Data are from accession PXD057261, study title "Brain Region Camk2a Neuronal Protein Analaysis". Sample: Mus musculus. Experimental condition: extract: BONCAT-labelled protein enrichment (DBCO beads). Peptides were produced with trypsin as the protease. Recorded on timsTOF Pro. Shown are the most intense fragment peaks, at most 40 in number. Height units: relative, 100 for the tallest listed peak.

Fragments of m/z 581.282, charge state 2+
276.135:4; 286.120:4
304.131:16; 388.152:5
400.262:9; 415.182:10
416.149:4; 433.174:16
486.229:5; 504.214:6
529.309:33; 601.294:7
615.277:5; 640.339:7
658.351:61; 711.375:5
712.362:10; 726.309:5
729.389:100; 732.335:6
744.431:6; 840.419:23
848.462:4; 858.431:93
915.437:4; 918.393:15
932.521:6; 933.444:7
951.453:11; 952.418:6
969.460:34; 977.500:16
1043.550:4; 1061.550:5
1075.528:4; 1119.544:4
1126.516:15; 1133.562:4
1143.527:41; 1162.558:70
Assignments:
  276.135 a2
  286.120 b2-H2O
  304.131 b2
  400.262 y3
  416.149 b3-NH3
  433.174 b3
  486.229 int(AEER)
  504.214 b4
  529.309 y4
  640.339 y5-H2O
  658.351 y5
  711.375 y6-H2O
  712.362 y6-NH3
  729.389 y6
  840.419 y7-H2O
  858.431 y7
  918.393 b7
  969.460 y8-NH3
Rank 1: (fo)-FQEAEERPK
Probability: 85%
PTMs: formylation on the N-terminus | Chemical formula: C50H76N14O18 | Share of listed intensity explained: 64% | Source protein: Heat shock protein 105 kDa (Hsph1, Q61699) | Location: 707-715 | Protein's organism: Mus musculus | Neutral mass: 1160.549 Da